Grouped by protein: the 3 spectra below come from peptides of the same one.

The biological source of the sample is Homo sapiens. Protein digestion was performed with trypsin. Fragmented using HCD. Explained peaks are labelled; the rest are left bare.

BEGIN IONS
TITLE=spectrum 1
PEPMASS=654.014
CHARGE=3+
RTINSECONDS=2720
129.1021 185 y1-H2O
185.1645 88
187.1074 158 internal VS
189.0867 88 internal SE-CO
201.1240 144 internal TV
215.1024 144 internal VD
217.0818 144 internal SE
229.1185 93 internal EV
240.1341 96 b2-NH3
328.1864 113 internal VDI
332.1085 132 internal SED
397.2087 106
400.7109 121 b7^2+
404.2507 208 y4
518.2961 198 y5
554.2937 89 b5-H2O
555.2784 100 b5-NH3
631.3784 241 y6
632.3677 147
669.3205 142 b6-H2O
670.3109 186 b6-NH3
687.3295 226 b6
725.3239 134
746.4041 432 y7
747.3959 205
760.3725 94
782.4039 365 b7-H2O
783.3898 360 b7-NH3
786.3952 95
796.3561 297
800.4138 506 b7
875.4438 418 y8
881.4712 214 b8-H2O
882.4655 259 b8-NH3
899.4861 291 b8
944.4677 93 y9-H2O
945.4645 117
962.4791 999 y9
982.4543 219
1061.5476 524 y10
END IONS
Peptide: QKSEVDIVVSEDLNGTVK
P(correct): 99%
Alternative assignments: nothing close

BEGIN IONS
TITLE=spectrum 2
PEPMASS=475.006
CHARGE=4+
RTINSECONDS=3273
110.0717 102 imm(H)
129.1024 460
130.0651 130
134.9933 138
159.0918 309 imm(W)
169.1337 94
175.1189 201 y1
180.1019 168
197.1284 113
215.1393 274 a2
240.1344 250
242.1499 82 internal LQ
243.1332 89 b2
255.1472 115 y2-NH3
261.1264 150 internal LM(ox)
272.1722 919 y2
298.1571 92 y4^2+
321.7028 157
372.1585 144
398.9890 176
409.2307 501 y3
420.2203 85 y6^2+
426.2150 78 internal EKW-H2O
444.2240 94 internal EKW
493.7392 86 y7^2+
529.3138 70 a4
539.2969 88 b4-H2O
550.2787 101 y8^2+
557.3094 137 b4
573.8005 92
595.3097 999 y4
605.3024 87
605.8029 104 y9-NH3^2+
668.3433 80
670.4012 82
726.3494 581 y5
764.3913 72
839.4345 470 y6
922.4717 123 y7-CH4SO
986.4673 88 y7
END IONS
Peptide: LEKWLQLM(ox)LMWHPR
P(correct): 99%
Alternative assignments: nothing close

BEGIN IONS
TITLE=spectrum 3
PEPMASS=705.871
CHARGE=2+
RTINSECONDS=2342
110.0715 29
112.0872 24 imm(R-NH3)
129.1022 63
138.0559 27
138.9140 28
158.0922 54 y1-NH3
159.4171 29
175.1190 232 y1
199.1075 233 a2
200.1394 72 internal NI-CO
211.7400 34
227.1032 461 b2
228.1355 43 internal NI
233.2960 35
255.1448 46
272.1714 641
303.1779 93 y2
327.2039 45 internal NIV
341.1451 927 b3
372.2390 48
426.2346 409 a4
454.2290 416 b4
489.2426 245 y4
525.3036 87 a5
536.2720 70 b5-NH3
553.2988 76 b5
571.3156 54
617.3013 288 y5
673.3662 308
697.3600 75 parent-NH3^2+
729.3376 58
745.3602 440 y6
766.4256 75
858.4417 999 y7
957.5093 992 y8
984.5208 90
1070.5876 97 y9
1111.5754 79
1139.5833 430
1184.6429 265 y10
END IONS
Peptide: PENIVLQQGEQR
P(correct): 99%
Alternative assignments: nothing close

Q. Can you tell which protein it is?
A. Inhibitor of nuclear factor kappa-B kinase subunit beta (IKBKB, O14920).

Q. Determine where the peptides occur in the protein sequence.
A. PENIVLQQGEQR (148-159), QKSEVDIVVSEDLNGTVK (237-254), LEKWLQLMLMWHPR (273-286).

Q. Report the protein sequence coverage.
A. The protein has 756 residues and they cover 44 of them (6%).